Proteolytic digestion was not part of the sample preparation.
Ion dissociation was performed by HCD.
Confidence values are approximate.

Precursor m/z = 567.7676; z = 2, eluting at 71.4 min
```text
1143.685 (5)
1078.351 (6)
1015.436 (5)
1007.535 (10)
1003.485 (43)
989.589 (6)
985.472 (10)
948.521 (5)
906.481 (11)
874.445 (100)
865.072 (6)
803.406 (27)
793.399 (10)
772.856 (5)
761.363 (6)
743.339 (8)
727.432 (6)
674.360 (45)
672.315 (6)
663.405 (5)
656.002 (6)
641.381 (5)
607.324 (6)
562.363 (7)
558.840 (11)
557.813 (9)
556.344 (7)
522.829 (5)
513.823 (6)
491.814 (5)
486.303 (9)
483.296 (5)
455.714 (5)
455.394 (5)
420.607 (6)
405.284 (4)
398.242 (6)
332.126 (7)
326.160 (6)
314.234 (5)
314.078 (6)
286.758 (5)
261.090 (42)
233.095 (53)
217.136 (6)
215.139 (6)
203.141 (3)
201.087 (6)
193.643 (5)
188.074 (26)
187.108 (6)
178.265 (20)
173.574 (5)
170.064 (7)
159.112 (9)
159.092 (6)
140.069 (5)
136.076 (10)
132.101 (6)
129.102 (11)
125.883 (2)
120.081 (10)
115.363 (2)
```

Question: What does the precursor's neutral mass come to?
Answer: Taking the proton mass 1.00728 off the m/z and then multiplying by 2 gives 1133.521 Da.

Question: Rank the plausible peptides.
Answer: MEAEWREAL (prob. 0.99)

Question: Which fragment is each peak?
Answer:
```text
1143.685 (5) [?]
1078.351 (6) [?]
1015.436 (5) [?]
1007.535 (10) [?]
1003.485 (43) [y8]
989.589 (6) [?]
985.472 (10) [y8-H2O]
948.521 (5) [?]
906.481 (11) [?]
874.445 (100) [y7]
865.072 (6) [?]
803.406 (27) [y6]
793.399 (10) [?]
772.856 (5) [?]
761.363 (6) [?]
743.339 (8) [?]
727.432 (6) [?]
674.360 (45) [y5]
672.315 (6) [?]
663.405 (5) [?]
656.002 (6) [?]
641.381 (5) [?]
607.324 (6) [?]
562.363 (7) [?]
558.840 (11) [?]
557.813 (9) [?]
556.344 (7) [?]
522.829 (5) [?]
513.823 (6) [?]
491.814 (5) [?]
486.303 (9) [?]
483.296 (5) [?]
455.714 (5) [?]
455.394 (5) [?]
420.607 (6) [?]
405.284 (4) [?]
398.242 (6) [?]
332.126 (7) [b3]
326.160 (6) [?]
314.234 (5) [?]
314.078 (6) [?]
286.758 (5) [?]
261.090 (42) [b2]
233.095 (53) [a2]
217.136 (6) [?]
215.139 (6) [?]
203.141 (3) [y2]
201.087 (6) [int(EA)]
193.643 (5) [?]
188.074 (26) [?]
187.108 (6) [?]
178.265 (20) [?]
173.574 (5) [?]
170.064 (7) [?]
159.112 (9) [?]
159.092 (6) [imm(W)]
140.069 (5) [?]
136.076 (10) [?]
132.101 (6) [y1]
129.102 (11) [?]
125.883 (2) [?]
120.081 (10) [?]
115.363 (2) [?]
```